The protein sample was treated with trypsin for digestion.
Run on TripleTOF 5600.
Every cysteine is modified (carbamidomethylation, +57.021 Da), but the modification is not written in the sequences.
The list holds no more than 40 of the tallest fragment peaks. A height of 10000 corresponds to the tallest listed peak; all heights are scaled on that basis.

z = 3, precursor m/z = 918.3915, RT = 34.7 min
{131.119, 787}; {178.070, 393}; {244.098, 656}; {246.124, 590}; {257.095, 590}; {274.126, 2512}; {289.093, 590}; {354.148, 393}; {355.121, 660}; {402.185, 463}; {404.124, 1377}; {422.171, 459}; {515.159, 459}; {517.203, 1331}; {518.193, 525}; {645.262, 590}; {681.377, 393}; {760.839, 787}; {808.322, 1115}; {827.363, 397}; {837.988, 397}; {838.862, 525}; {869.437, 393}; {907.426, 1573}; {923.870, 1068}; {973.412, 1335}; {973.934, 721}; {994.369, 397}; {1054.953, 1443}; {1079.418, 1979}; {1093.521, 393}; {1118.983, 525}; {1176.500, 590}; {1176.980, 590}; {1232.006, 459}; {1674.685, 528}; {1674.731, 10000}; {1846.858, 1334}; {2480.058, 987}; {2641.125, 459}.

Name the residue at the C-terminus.
Lysine (K)

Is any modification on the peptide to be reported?
None to report.

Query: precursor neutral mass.
In daltons, 2752.153, from (m/z − 1.00728) × 3.

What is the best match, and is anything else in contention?
ICQDQYVGDPGPICRPWECCDK - very strong

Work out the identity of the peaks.
1674.731: y13, 274.126: b2, 1054.953: y17++, 404.124: internal-CQD, 973.412: y16++, 517.203: b4, 808.322: b6, 923.870: y15++, 2480.058: y20, 760.839: y11++, 246.124: a2, 645.262: b5, 1176.500: b10, 1118.983: y18++, 402.185: b3, 422.171: y3, 1232.006: y20-NH3++, 994.369: y7

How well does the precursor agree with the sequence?
A theoretical m/z of 918.3907 puts the error at +0.9 ppm.

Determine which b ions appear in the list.
b2, b3, b4, b5, b6 and b10.

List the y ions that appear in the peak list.
y3, y7, y11, y13, y15, y16, y17, y18 and y20.